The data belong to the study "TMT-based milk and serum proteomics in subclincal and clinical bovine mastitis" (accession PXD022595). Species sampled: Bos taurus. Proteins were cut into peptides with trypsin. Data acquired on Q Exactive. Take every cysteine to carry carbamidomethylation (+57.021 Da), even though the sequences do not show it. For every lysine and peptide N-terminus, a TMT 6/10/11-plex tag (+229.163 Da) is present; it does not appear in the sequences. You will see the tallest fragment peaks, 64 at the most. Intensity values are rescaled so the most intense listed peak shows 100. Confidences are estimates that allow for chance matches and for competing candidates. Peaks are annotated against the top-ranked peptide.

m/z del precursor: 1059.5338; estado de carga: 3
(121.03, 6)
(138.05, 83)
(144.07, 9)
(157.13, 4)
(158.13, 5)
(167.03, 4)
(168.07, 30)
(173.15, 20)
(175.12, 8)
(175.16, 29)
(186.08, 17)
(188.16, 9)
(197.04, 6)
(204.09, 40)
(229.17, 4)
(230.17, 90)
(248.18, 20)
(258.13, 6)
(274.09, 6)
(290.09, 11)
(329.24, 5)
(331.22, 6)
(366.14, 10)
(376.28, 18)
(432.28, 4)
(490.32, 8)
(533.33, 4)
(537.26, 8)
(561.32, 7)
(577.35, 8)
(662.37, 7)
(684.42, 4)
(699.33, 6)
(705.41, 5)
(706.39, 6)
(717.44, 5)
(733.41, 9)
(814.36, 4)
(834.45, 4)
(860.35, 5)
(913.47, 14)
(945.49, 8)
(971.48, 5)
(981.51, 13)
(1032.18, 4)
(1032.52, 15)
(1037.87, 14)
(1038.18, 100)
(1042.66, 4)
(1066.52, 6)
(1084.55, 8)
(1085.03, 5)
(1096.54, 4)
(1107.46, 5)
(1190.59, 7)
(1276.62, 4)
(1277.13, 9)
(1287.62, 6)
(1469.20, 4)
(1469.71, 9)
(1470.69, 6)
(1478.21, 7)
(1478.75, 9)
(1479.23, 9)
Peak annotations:
m/z 376.28: y1
m/z 490.32: y2
m/z 577.35: y3
m/z 706.39: y4
m/z 834.45: y5
m/z 981.51: y6
m/z 1096.54: y7
m/z 913.47: y11 2+
m/z 1084.55: y14 2+
m/z 1190.59: y16 2+
m/z 1276.62: y18 2+
m/z 561.32: b3-CH4SO
m/z 662.37: b4-CH4SO
m/z 733.41: b5-CH4SO
m/z 945.49: b7-CH4SO
m/z 230.17: whole tag
m/z 1277.13: y18 2+ M+1
Candidates, best first:
#1 M[Oxidation]FTTAPDQVDKENEDFQESNK	0.90
Formula: C128[13C]12H217N30[15N]3O48S
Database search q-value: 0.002
From protein: ferroxidase (CP, A0A3Q1NJB1)
Position in protein: 594-614
Precursor neutral mass: 3175.580 Da